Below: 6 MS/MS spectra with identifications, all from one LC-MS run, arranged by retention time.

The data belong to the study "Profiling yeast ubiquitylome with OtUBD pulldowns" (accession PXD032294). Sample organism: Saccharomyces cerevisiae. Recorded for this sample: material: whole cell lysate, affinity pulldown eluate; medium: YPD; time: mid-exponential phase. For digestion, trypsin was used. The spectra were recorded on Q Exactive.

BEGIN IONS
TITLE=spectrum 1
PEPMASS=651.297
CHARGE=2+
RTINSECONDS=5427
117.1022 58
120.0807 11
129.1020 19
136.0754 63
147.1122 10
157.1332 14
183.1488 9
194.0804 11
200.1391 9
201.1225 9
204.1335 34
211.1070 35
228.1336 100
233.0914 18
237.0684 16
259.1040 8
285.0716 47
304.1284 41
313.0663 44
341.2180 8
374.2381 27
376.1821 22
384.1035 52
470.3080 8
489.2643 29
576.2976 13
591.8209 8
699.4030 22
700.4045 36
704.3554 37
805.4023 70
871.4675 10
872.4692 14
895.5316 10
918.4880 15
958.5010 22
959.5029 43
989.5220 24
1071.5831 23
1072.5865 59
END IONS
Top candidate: YC[Methylthio]AITGASDGIGK
Certainty: very strong, 99%
What each peak is: 129.1020 [y1-18], 136.0754 [imm Y], 147.1122 [y1], 204.1335 [y2], 228.1336 [internal-GIG], 285.0716 [a2], 313.0663 [b2], 374.2381 [y4], 384.1035 [b3], 489.2643 [y5], 576.2976 [y6], 704.3554 [y8], 805.4023 [y9], 918.4880 [y10], 989.5220 [y11]

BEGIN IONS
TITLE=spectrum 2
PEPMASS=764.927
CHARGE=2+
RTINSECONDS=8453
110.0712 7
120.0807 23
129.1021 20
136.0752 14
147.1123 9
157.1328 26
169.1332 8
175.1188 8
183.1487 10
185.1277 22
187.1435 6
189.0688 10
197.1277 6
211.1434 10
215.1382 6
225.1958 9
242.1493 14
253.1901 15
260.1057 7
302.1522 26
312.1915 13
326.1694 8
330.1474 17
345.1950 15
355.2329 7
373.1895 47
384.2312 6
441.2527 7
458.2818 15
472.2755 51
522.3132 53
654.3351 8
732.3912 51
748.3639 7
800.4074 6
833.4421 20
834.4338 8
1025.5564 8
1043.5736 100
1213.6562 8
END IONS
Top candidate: AIMGLPLTPYPVEK
Certainty: very strong, 98%
What each peak is: 129.1021 [y1-18], 136.0752 [imm Y], 147.1123 [y1], 157.1328 [a2], 169.1332 [internal-PV-28], 183.1487 [internal-LP-28], 185.1277 [b2], 187.1435 [internal-LT-28], 189.0688 [internal-MG], 197.1277 [internal-PV], 211.1434 [internal-LP], 215.1382 [internal-LT], 302.1522 [internal-IMG], 312.1915 [internal-PLT], 326.1694 [internal-PVE], 345.1950 [a4], 373.1895 [b4], 472.2755 [y4], 732.3912 [y6], 833.4421 [y7], 1025.5564 [y9-18], 1043.5736 [y9]

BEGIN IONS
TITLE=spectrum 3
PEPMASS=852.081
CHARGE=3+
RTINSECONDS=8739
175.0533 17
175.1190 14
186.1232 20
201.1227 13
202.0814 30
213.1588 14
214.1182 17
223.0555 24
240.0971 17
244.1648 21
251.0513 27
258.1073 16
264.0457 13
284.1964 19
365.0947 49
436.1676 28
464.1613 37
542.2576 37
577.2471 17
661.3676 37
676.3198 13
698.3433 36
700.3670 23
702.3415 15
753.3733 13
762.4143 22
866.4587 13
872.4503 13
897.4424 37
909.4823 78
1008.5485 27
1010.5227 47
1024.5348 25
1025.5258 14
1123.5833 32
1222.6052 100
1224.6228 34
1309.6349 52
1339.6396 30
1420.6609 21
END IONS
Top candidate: TC[Methylthio]NVLVAIEQQSPDIAQGVHEEK
Certainty: very strong, 99%
What each peak is: 186.1232 [internal-NV-28], 213.1588 [internal-VL], 214.1182 [internal-NV], 223.0555 [a2], 240.0971 [internal-EQ-18], 251.0513 [b2], 258.1073 [internal-EQ], 264.0457 [internal-C[Methylthio]N], 284.1964 [internal-LVA], 365.0947 [b3], 436.1676 [a4], 464.1613 [b4], 542.2576 [y4], 577.2471 [b5], 676.3198 [b6], 698.3433 [y6], 897.4424 [y8], 1010.5227 [y9], 1222.6052 [y11], 1309.6349 [y12], 1420.6609 [y13-17]

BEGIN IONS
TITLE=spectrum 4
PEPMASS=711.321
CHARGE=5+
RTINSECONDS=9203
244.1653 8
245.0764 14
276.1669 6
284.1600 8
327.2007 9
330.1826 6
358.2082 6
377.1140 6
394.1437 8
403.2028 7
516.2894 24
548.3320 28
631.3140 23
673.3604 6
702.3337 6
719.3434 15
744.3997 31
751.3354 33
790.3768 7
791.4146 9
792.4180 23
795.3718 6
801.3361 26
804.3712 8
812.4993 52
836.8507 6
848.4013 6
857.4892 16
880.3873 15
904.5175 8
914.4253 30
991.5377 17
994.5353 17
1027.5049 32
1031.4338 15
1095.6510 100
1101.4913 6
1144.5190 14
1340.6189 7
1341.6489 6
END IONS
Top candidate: EDFKKPQVGVGSC[Methylthio]WWSGNPC[Methylthio]NM[Oxidation]HLLDLNNR
Certainty: strong, 90%
What each peak is: 245.0764 [b2], 403.2028 [y3], 516.2894 [y4], 631.3140 [y5], 702.3337 [b13-18^2], 719.3434 [y12-64^2], 744.3997 [y6], 751.3354 [y12^2], 795.3718 [b14-18^2], 804.3712 [b14^2], 857.4892 [y7], 880.3873 [y15^2], 994.5353 [y8], 1340.6189 [y11-64]

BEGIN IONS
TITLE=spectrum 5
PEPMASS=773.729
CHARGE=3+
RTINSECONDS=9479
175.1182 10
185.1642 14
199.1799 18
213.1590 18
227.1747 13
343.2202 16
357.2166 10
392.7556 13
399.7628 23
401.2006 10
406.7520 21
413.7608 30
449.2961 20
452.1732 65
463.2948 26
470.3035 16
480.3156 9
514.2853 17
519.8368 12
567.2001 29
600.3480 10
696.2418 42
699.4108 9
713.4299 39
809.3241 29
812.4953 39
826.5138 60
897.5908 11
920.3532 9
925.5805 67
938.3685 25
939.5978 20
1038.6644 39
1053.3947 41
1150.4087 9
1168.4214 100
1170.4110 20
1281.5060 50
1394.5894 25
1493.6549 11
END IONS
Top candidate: RKDTVLIVLIDDELEDGAC[Methylthio]R
Certainty: very strong, 99%
What each peak is: 175.1182 [y1], 185.1642 [internal-VL-28], 199.1799 [internal-LI-28], 213.1590 [internal-VL], 227.1747 [internal-LI], 357.2166 [b6^2], 413.7608 [b7^2], 452.1732 [y4], 463.2948 [b8^2], 519.8368 [b9^2], 567.2001 [y5], 600.3480 [b5], 696.2418 [y6], 713.4299 [b6], 809.3241 [y7], 826.5138 [b7], 897.5908 [a8], 920.3532 [y8-18], 925.5805 [b8], 938.3685 [y8], 1038.6644 [b9], 1053.3947 [y9], 1150.4087 [y10-18], 1168.4214 [y10], 1281.5060 [y11], 1394.5894 [y12], 1493.6549 [y13]

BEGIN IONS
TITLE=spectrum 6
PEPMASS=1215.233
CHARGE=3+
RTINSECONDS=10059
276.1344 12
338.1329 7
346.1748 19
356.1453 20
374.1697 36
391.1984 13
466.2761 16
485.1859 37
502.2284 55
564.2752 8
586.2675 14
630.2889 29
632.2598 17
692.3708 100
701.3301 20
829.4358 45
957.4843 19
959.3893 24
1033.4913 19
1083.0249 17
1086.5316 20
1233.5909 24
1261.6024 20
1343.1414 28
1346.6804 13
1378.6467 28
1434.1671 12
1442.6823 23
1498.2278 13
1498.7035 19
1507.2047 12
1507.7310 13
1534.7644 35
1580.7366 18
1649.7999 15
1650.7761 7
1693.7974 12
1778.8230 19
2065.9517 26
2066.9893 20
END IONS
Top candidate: [Acetyl]-SEPEFQQAYEEVVSSLEDSTLFEQHPEYRK
Certainty: very strong, 99%
What each peak is: 276.1344 [internal-FQ], 338.1329 [b3-18], 356.1453 [b3], 374.1697 [internal-PEF], 466.2761 [y3], 485.1859 [b4], 502.2284 [internal-PEFQ], 630.2889 [internal-PEFQQ], 632.2598 [b5], 692.3708 [y5], 829.4358 [y6], 957.4843 [y7], 1033.4913 [y17^2], 1083.0249 [y18^2], 1086.5316 [y8], 1233.5909 [y9], 1261.6024 [y21^2], 1343.1414 [y22^2], 1346.6804 [y10], 1378.6467 [y23^2], 1434.1671 [y24-17^2], 1442.6823 [y24^2], 1534.7644 [y12], 1649.7999 [y13], 1778.8230 [y14], 2065.9517 [y17]